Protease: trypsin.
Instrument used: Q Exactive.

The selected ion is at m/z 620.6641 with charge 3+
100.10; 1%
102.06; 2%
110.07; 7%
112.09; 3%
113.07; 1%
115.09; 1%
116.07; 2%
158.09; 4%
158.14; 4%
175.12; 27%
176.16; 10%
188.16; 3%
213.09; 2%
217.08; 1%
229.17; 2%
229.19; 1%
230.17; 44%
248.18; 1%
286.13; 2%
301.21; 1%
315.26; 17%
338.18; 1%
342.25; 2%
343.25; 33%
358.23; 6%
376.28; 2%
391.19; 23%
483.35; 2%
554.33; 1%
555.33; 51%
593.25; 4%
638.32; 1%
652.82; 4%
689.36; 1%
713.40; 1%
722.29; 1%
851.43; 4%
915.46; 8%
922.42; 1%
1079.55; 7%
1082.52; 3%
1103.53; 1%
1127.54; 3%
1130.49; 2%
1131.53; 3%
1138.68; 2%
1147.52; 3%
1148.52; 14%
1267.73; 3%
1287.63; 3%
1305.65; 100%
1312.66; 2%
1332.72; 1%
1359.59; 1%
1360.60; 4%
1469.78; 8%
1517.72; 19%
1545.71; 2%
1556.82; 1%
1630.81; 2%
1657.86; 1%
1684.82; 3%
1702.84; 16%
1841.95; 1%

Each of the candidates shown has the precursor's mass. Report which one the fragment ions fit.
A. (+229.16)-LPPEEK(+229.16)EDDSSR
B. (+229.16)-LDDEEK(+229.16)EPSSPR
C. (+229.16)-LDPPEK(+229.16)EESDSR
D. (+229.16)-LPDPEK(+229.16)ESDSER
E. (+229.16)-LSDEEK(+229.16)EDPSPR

D, i.e. (+229.16)-LPDPEK(+229.16)ESDSER.

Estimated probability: 99%
Marked peaks:
ion	m/z
imm. E	102.06
imm. R-NH3	112.09
y_1-NH3	158.09
y_1	175.12
PD internal	213.09
ES internal	217.08
cleaved tag	230.17
a_1	315.26
b_1	343.25
y_3	391.19
b_3	555.33
y_5	593.25
K(+229.16)ESD internal	689.36
PEK(+229.16)E internal	713.40
y_6	722.29
PEK(+229.16)ESD internal	915.46
y_7	1079.55
b_6	1138.68
b_7	1267.73
y_9-H2O	1287.63
y_9	1305.65
b_9	1469.78
y_11	1517.72
b_10	1556.82